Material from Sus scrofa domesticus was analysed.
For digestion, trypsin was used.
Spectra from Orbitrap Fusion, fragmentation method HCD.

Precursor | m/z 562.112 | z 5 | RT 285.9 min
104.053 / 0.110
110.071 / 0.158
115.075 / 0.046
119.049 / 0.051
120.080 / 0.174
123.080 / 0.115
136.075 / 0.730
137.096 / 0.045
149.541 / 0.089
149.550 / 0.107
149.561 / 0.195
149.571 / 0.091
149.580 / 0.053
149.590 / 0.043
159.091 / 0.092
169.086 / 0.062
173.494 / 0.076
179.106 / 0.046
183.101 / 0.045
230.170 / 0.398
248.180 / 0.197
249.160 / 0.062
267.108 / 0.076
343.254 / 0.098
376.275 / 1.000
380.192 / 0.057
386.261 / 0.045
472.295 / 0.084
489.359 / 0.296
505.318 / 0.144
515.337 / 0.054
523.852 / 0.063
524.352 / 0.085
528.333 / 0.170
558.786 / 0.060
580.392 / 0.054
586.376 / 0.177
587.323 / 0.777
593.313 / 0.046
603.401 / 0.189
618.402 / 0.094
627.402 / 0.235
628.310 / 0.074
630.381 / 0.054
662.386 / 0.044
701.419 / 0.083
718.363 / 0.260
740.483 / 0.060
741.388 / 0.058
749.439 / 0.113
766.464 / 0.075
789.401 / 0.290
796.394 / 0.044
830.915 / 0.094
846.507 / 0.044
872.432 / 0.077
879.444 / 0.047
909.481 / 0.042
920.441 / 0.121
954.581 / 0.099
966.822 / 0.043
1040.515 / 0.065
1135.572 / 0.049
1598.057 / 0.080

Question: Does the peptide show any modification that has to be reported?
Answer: Yes, a TMT 6/10/11-plex tag on the N-terminus and a TMT 6/10/11-plex tag on K20.

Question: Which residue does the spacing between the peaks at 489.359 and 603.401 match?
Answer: Subtraction gives 114.042, which matches the residue mass of asparagine (N) (114.043).

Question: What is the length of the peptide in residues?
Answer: It contains 20 residues.

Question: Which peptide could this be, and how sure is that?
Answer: (+229.16)-IEDMAMLTFLHEPAVLYNLK(+229.16) - 0.99

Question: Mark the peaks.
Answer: 104.053 imm M, 110.071 imm H, 120.080 imm F, 136.075 imm Y, 230.170 cleaved tag, 267.108 internal HE, 343.254 b1, 376.275 y1, 380.192 internal LHE, 472.295 b2, 489.359 y2, 586.376 y3-NH3, 587.323 b3, 603.401 y3, 718.363 b4, 749.439 y4-NH3, 766.464 y4, 789.401 b5, 830.915 b12²⁺, 879.444 b13²⁺, 920.441 b6

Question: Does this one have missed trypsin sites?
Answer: None were missed.